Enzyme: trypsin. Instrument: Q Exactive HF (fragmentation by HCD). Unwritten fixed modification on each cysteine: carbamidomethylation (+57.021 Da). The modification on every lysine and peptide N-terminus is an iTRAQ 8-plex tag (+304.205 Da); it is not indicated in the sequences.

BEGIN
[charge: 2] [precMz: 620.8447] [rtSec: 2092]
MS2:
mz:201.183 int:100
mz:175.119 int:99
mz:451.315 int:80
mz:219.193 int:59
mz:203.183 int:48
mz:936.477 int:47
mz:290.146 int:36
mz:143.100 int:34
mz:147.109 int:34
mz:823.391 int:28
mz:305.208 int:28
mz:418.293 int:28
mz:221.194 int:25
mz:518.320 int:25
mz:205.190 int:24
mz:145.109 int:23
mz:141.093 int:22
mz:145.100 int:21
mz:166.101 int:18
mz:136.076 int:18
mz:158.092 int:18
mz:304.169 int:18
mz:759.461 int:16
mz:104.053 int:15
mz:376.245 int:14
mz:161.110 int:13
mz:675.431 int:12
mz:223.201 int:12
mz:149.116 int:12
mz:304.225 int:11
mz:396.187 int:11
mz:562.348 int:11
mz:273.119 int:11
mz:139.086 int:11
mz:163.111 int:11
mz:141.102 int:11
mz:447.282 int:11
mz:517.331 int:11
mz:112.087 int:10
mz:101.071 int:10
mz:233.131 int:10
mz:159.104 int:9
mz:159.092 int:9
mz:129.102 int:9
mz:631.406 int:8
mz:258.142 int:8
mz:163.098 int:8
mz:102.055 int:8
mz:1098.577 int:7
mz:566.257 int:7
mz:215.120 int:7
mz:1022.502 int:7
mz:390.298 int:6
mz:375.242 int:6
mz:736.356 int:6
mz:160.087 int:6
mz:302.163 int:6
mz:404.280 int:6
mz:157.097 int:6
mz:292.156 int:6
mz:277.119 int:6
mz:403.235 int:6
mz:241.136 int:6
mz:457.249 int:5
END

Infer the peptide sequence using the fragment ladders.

The uncharged mass of the precursor at m/z 620.8447 (2+) is 1239.675 Da.

Stepping through the y ions from the C-terminus, beginning from water plus a proton (19.018):
y1 175.119: +156.101 = R
y2 290.146: +115.027 = D
y4 566.257: +276.111 = a gap (could be E + F, in either order)
y6 736.356: +170.099 = a gap (could be A + V, or G + L/I, in either order)
y7 823.391: +87.035 = S
Final y -> MH+: 417.29 = L/I with the terminal +304.21

b series | from N-terminus | start H+ (1.007):
b1 418.293: +417.286 = L/I with the terminal +304.21
b3 562.348: +144.055 = a gap (could be G + S, in either order)
b4 675.431: +113.083 = L/I

Given the precursor mass, the b ion at 562.348 and the y ion at 736.356 break bonds that are 57.01 apart: G

Putting the steps together: LSGL<gap 276.111>DR. This is not a full sequence. Any L could be I.

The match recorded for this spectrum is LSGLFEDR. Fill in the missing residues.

276.111 Da is FE, whose residues add up to 276.111.
Calculated mass 1239.677 Da; observed 1239.675 Da.

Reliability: 0.99
Matched peaks: 175.119: y1, 290.146: y2, 566.257: y4, 736.356: y6, 823.391: y7, 418.293: b1, 562.348: b3, 675.431: b4, 158.092: y1-NH3, 273.119: y2-NH3, 390.298: a1, 258.142: internal SGL, 102.055: imm E, 112.087: imm R-NH3